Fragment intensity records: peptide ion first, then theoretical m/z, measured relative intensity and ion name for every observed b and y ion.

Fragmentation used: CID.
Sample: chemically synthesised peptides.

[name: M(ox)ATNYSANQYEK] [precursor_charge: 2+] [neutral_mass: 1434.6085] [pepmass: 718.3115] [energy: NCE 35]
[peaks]
(219.080 12) = b2
(276.155 5) = y2
(320.127 5) = b3
(420.198 1) = y7++
(434.170 9) = b4
(439.219 20) = y3
(501.730 1) = y8++
(558.751 1) = y9++
(567.277 10) = y4
(597.234 44) = b5
(609.275 6) = y10++
(644.794 1) = y11++
(681.320 27) = y5
(684.266 6) = b6
(752.357 29) = y6
(755.303 6) = b7
(839.389 100) = y7
(869.346 3) = b8
(997.404 10) = b9
(1002.453 44) = y8
(1116.496 43) = y9
(1160.468 5) = b10
(1217.543 33) = y10
(1288.580 2) = y11
(1289.510 11) = b11
//

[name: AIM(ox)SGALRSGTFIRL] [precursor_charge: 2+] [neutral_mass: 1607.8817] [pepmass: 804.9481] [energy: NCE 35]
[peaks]
(288.203 10) = y2
(332.164 6) = b3
(397.232 3) = y7++
(401.287 14) = y3
(419.196 6) = b4
(452.239 3) = b9++
(475.283 8) = y8++
(476.217 5) = b5
(480.750 3) = b10++
(531.274 19) = b11++
(531.825 19) = y9++
(547.254 12) = b6
(548.355 30) = y4
(567.343 6) = y10++
(595.854 60) = y11++
(604.808 11) = b12++
(639.370 34) = y12++
(649.403 12) = y5
(660.339 14) = b7
(661.350 10) = b13++
(706.425 51) = y6
(712.888 25) = y13++
(739.401 100) = b14++
(769.430 13) = y14++
(793.457 54) = y7
(816.440 12) = b8
(903.472 11) = b9
(949.558 5) = y8
(960.493 9) = b10
(1061.541 17) = b11
(1062.642 10) = y9
(1133.679 2) = y10
(1190.700 5) = y11
(1208.609 21) = b12
(1277.732 3) = y12
(1321.693 15) = b13
(1424.768 1) = y13
//

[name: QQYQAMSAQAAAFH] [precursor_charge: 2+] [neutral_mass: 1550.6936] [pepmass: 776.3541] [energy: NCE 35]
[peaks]
(257.124 4) = b2
(303.145 16) = y2
(358.180 1) = y7++
(374.182 32) = y3
(420.188 7) = b3
(445.219 21) = y4
(467.216 2) = y9++
(516.257 24) = y5
(548.246 10) = b4
(566.764 7) = y11++
(619.283 10) = b5
(644.315 72) = y6
(648.296 100) = y12++
(712.325 22) = y13++
(715.352 28) = y7
(750.324 36) = b6
(802.384 91) = y8
(837.356 7) = b7
(908.393 38) = b8
(933.425 62) = y9
(1004.462 55) = y10
(1036.452 6) = b9
(1107.489 9) = b10
(1132.520 11) = y11
(1178.526 15) = b11
(1249.563 13) = b12
(1295.584 28) = y12
(1396.631 21) = b13
//

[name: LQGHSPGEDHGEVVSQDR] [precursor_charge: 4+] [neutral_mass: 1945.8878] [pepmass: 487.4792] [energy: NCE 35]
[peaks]
(145.577 1) = y2++
(175.119 3) = y1
(209.606 1) = y3++
(218.619 1) = b4++
(242.150 7) = b2
(253.122 9) = y4++
(262.135 3) = b5++
(290.146 5) = y2
(299.171 1) = b3
(302.656 5) = y5++
(310.661 1) = b6++
(339.172 1) = b7++
(342.837 1) = y9+++
(352.190 2) = y6++
(353.493 1) = b10+++
(372.500 2) = b11+++
(381.179 1) = y10+++
(403.693 4) = b8++
(415.515 17) = b12+++
(416.712 2) = y7++
(418.204 12) = y3
(424.193 1) = y11+++
(436.230 5) = b4
(445.222 2) = y8++
(448.537 24) = b13+++
(461.207 1) = b9++
(475.552 22) = y13+++
(505.237 68) = y4
(510.571 6) = b15+++
(513.752 2) = y9++
(523.262 5) = b5
(529.736 5) = b10++
(550.249 2) = y15+++
(569.256 68) = y16+++
(571.265 3) = y10++
(604.305 15) = y5
(611.942 31) = y17+++
(620.315 1) = b6
(622.768 14) = b12++
(635.787 1) = y11++
(664.297 5) = y12++
(672.302 100) = b13++
(703.373 5) = y6
(712.824 20) = y13++
(721.837 22) = b14++
(756.340 7) = y14++
(765.353 2) = b15++
(806.379 1) = b8
(832.416 1) = y7
(886.895 1) = b17++
(889.437 1) = y8
(917.409 1) = y17++
(921.406 1) = b9
(1026.496 1) = y9
(1244.529 1) = b12
(1343.597 1) = b13
//

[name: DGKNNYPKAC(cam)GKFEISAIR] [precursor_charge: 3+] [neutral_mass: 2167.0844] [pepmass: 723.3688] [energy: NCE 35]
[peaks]
(208.100 1) = b4++
(265.122 1) = b5++
(280.182 1) = y5++
(288.203 1) = y2
(301.151 2) = b3
(359.240 3) = y3
(395.180 1) = b7++
(415.194 6) = b4
(418.237 2) = y7++
(446.272 10) = y4
(459.227 2) = b8++
(482.285 3) = y8++
(494.746 6) = b9++
(510.795 3) = y9++
(529.237 4) = b5
(559.356 24) = y5
(590.811 16) = y10++
(603.272 4) = b11++
(626.329 19) = y11++
(667.320 32) = b12++
(688.399 35) = y6
(692.300 19) = b6
(738.903 48) = y13++
(740.854 10) = b13++
(789.353 6) = b7
(805.375 16) = b14++
(820.435 37) = y14++
(835.467 53) = y7
(861.917 7) = b15++
(877.456 45) = y15++
(905.433 10) = b16++
(917.448 11) = b8
(934.478 100) = y16++
(940.952 6) = b17++
(963.562 5) = y8
(988.485 10) = b9
(997.494 25) = b18++
(998.525 7) = y17++
(1020.584 11) = y9
(1148.515 2) = b10
(1180.614 8) = y10
(1205.537 2) = b11
(1251.651 7) = y11
(1333.632 1) = b12
(1379.746 1) = y12
(1476.799 2) = y13
(1480.700 1) = b13
(1609.743 1) = b14
//

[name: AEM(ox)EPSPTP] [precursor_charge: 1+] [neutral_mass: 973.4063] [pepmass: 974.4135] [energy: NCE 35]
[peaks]
(314.171 3) = y3
(348.122 2) = b3
(401.203 1) = y4
(477.165 6) = b4
(498.256 36) = y5
(574.218 1) = b5
(627.298 3) = y6
(661.250 17) = b6
(758.303 2) = b7
(774.334 5) = y7
(859.350 100) = b8
(903.376 1) = y8
//